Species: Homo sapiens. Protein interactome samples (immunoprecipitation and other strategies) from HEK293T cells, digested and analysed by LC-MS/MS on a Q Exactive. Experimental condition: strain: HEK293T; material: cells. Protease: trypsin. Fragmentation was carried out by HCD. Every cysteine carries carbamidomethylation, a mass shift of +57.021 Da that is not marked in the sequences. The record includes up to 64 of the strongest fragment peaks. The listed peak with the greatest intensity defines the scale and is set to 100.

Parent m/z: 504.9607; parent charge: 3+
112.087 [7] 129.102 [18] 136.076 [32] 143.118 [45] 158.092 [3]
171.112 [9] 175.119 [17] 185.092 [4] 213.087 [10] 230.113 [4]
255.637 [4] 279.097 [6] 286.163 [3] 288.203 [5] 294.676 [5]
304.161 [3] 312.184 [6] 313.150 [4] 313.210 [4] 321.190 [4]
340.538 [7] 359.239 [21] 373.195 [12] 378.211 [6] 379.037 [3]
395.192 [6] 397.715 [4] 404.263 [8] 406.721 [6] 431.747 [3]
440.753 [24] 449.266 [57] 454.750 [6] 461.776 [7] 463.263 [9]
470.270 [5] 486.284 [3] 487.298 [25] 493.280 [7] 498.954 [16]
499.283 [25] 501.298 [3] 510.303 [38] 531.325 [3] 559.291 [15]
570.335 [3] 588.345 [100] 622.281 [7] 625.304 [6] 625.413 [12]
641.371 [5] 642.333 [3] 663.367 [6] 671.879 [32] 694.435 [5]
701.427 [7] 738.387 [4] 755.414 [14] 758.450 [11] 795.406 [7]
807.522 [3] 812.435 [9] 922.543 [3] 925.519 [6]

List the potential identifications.
GLGRKENGITQALR [99%]

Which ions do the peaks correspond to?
{"112.087": "immonium R-NH3", "143.118": "a2", "158.092": "y1-NH3", "171.112": "b2", "175.119": "y1", "230.113": "internal TQ", "286.163": "y5-NH3++", "288.203": "y2", "294.676": "y5++", "312.184": "b6-H2O++", "321.190": "b6++", "359.239": "y3", "378.211": "b7++", "397.715": "b8-H2O++", "406.721": "b8++", "454.750": "b9-NH3++", "463.263": "b9++", "470.270": "y4-NH3", "487.298": "y4", "498.954": "precursor-H2O+++", "499.283": "precursor-NH3+++", "570.335": "y5-H2O", "588.345": "y5", "641.371": "b6", "663.367": "y12-NH3++", "671.879": "y12++", "701.427": "y6", "738.387": "b7-NH3", "755.414": "b7", "758.450": "y7", "795.406": "b8-NH3", "812.435": "b8", "925.519": "b9"}